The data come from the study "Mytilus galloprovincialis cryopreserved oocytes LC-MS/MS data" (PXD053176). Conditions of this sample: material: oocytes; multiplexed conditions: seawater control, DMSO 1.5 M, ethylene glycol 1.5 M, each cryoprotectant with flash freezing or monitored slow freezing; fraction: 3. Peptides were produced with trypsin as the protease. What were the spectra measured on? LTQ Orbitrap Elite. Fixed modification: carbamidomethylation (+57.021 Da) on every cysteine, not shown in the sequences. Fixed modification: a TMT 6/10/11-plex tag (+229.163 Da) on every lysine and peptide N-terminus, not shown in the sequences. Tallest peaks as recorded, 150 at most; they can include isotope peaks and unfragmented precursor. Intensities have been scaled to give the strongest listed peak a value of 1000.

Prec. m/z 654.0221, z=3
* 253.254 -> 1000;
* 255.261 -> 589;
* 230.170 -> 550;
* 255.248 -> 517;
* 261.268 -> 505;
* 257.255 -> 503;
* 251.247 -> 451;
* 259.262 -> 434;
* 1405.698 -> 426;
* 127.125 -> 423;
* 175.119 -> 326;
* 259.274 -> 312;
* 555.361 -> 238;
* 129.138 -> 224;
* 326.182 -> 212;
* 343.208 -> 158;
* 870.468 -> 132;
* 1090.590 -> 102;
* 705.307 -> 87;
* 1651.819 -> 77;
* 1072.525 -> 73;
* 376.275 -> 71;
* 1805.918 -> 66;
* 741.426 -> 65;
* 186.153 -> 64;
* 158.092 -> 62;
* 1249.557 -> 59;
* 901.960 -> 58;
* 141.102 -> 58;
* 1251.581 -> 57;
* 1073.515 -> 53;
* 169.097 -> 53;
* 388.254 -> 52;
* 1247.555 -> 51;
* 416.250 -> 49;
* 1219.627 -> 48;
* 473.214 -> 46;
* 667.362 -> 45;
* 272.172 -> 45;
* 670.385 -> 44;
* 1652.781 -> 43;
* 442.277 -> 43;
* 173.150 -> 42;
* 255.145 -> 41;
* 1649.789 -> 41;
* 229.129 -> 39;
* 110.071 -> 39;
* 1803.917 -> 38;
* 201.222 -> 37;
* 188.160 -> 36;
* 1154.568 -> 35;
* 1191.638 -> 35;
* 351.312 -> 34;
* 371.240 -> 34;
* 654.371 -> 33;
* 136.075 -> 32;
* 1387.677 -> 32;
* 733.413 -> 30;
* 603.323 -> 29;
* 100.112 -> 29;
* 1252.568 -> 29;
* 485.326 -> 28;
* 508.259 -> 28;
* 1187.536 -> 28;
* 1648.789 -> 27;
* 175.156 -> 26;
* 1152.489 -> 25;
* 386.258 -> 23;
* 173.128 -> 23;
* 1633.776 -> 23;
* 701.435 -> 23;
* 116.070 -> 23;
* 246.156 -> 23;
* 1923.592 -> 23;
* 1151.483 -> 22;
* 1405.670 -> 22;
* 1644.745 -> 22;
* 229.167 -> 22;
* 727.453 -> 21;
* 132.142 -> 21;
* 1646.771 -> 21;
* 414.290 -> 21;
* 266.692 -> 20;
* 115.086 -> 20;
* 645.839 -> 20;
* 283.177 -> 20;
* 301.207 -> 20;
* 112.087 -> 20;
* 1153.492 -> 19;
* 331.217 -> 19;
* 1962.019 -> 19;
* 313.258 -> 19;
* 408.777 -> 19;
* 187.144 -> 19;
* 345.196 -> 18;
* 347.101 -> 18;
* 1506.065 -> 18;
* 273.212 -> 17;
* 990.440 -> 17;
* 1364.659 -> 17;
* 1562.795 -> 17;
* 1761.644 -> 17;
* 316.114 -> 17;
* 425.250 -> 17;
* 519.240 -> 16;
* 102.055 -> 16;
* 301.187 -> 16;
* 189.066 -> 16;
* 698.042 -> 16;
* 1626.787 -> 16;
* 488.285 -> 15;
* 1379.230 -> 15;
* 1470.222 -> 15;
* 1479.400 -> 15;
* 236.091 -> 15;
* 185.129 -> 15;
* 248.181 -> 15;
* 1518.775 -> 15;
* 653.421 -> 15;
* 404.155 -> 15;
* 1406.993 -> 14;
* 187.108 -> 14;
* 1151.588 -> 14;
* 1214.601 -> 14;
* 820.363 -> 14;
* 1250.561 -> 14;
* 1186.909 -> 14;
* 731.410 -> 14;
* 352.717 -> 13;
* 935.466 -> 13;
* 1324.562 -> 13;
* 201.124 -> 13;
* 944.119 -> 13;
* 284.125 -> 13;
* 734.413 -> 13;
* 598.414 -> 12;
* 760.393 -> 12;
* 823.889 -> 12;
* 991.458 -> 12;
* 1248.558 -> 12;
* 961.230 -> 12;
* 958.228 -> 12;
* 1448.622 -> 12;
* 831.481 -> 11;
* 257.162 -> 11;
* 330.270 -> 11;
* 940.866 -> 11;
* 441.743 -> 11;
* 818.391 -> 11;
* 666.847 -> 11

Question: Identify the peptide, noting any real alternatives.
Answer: WKDSDEADLVPAR
Assignment confidence: secure, 99%

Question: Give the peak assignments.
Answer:
mz,ion
102.055,immonium E
112.087,immonium R-NH3
127.125,tag reporter
129.138,tag reporter
158.092,y1-NH3
175.119,y1
229.129,y2-NH3
230.170,whole tag
246.156,y2
316.114,int(DEA)
326.182,y3-NH3
343.208,y3
388.254,a1
416.250,b1
425.250,y4-NH3
442.277,y4
488.285,b4++
555.361,y5
645.839,b7++
670.385,y6
741.426,y7
870.468,y8
1072.525,y10
1090.590,b5
1191.638,a6
1219.627,b6
1387.677,b8-H2O
1405.698,b8
1518.775,b9

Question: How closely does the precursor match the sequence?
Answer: The error is -1.2 ppm relative to the theoretical m/z of 654.0229.

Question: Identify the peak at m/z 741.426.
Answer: The annotation at m/z 741.426 is y7, which stands for the last 7 residues (ADLVPAR), charge 1+.

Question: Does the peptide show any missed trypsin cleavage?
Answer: Yes, 1: after K2.